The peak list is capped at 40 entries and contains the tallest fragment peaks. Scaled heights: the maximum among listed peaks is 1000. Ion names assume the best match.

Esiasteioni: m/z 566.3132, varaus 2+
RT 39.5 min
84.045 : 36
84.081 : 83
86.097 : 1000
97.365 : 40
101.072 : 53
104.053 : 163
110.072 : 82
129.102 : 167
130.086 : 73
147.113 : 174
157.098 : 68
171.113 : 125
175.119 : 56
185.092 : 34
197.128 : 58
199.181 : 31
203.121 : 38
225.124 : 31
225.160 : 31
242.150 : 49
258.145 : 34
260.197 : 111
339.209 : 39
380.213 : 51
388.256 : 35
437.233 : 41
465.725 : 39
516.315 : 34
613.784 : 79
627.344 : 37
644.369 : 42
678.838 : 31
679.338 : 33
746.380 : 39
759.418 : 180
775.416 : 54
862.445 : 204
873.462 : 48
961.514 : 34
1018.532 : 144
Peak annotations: 86.097 immonium L/I | 862.445 y(7)+ | 147.113 y(1)+ | 129.102 y(1)-H2O+ | 104.053 immonium M | 1018.532 y(9)+ | 171.113 b(2)+ | 84.081 immonium K-NH3 | 130.086 y(1)-NH3+ | 157.098 internal GV | 775.416 y(6)+ | 101.072 immonium Q | 242.150 internal QL | 644.369 y(5)+ | 627.344 y(5)-NH3+ | 84.045 immonium Q-NH3 | 388.256 y(3)+ | 516.315 y(4)+ | 961.514 y(8)+ | 258.145 y(2)-NH3+
Match: IGVSMQQLQK
Estimated confidence: almost certain, 99%
Not ruled out: none
Modified residues: none
Molecular formula: C48H86N14O15S
Monoisotopic mass: 1130.6118 Da
Mass error: +0.1 ppm
Share of listed intensity explained: 71%
Cleavages seen: 8 of 9
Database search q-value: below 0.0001
Protein: Transcriptional regulator, XRE family (Pden_2415, A1B4Q9)
Taxon: Paracoccus denitrificans
Measured neutral mass: 1130.612 Da

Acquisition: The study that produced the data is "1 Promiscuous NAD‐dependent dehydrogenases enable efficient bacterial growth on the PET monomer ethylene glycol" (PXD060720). The sample under study is from Paracoccus denitrificans SD1. Recorded for this sample: material: cells. Cleaved with trypsin. Run on Orbitrap Exploris 480, fragmented with HCD.